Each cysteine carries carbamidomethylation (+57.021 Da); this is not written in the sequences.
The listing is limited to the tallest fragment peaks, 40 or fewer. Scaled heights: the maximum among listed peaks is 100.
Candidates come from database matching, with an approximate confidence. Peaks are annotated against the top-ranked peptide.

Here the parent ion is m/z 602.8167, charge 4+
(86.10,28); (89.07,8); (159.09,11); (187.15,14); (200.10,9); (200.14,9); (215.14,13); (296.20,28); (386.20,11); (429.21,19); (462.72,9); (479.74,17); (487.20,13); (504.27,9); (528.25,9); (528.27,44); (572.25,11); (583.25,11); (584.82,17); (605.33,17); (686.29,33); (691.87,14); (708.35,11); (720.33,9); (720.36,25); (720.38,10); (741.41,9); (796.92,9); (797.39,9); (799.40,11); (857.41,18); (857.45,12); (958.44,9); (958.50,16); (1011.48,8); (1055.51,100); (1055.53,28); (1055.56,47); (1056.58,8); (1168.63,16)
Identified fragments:
- y4, 504.27
- y5 +T, 605.33
- y6 +D, 720.36
- y7 +H, 857.41
- y7++, 429.21
- y9 +PT, 1055.51
- y9++, 528.25
- y12++ +TLI, 691.87
- y13++ +V, 741.41
- b2 +AQ, 200.10
- b5 +WGE, 572.25
- b6 +N, 686.29
- y14-NH3++, 796.92
- int TL, 215.14
- int WGEN, 487.20
- immonium L/I, 86.10
- immonium W, 159.09
Peptide call: AQWGENLQVTLIPTHDTEVTR
Reliability: 99%
Theoretical neutral mass: 2407.2132 Da; Error: +10.2 ppm; Explained intensity: 49%; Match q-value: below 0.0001; Source protein: Microtubule-associated protein 1A (MAP1A, P78559); Location: 2745-2765; Species: Homo sapiens; Measured neutral mass: 2407.238 Da; Residues the ladder does not order: A1-Q2, W3-E5, L7-Q8, T10-I12, P13-T14, E18-R21

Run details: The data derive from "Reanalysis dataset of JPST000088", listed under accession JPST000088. Sampled organism(s): Homo sapiens. Protein digestion was performed with trypsin. The peptides were measured on TripleTOF 5600.